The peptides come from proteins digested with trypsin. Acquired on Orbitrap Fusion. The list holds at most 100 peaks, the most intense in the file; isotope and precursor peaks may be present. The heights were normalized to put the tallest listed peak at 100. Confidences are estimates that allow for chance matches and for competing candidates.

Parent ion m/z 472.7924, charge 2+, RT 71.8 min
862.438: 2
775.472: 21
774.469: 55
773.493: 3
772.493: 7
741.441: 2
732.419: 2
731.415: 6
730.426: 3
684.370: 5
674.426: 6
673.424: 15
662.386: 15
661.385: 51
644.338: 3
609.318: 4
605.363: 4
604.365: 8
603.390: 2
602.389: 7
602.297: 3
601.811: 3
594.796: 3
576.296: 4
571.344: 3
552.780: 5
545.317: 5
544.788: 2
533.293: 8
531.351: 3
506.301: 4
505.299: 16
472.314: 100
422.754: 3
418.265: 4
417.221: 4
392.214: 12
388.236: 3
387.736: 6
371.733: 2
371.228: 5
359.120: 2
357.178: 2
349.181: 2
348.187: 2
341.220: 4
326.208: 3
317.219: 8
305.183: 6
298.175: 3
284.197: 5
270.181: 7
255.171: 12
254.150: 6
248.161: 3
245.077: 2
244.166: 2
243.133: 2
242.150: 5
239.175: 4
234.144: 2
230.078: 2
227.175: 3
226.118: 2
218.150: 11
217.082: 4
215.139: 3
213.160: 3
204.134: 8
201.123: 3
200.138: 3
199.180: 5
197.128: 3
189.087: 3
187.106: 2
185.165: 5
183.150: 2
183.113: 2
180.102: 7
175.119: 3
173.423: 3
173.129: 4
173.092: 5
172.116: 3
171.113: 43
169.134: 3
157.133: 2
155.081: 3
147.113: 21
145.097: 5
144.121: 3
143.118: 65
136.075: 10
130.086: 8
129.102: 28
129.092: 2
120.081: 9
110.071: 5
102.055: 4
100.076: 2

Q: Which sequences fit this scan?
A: AVLGVISSAK
Reliability: confident, 99%
Next best: none

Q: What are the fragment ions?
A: y(1) = 147.113, y(2) = 218.150, y(3) = 305.183, y(4) = 392.214, y(5) = 505.299, y(6) = 604.365, y(7) = 661.385, y(8) = 774.469, y(8)(2+) = 387.736, b(2) = 171.113, b(3) = 284.197, b(4) = 341.220, y(1)-H2O = 129.102, y(1)-NH3 = 130.086, y(2)-H2O = 200.138, y(2)-NH3 = 201.123, a(2) = 143.118, internal VL-CO = 185.165, internal VL = 213.160, internal VLG = 270.181, a(2) iso1 = 144.121, b(2) iso1 = 172.116, y(8)(2+) iso1 = 388.236, y(5) iso1 = 506.301, y(6) iso1 = 605.363, y(7) iso1 = 662.386, y(8) iso1 = 775.472
Probably co-isolated: ATVAALGLTK [z=2] - b(2) = 173.092, y(2) = 248.161, y(4) = 418.265, y(5) = 531.351, y(6) = 602.389, y(7) = 673.424, y(8) = 772.493